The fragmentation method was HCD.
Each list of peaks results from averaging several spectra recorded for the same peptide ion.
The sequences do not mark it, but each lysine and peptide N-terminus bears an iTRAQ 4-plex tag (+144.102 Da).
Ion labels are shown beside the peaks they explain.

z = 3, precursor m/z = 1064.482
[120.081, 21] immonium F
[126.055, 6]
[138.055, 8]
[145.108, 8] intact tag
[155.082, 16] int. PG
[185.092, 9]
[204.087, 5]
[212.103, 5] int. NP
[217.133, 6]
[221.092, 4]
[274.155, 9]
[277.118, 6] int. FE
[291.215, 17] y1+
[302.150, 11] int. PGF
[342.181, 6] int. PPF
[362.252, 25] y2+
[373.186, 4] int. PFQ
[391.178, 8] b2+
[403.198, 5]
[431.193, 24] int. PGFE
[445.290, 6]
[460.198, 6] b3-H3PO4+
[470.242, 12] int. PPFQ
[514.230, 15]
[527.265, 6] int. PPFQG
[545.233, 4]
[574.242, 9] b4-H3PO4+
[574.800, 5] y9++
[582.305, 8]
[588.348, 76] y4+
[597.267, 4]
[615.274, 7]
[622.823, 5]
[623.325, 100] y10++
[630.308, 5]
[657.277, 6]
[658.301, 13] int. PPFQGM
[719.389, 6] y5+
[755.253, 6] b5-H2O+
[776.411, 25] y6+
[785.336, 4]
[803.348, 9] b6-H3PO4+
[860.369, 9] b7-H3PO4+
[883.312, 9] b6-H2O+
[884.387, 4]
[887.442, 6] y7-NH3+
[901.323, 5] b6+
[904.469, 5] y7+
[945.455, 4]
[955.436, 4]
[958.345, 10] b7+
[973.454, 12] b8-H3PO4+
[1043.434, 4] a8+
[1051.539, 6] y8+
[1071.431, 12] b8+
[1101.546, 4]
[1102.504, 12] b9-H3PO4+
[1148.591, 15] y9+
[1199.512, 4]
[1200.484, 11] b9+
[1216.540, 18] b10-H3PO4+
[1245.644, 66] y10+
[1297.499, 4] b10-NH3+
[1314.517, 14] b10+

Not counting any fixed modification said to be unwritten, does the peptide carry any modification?
Yes, record phosphorylation on S3.

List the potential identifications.
MDS(ph)NTQGIENPGFETTPPFQGMPEAK (prob. 0.98)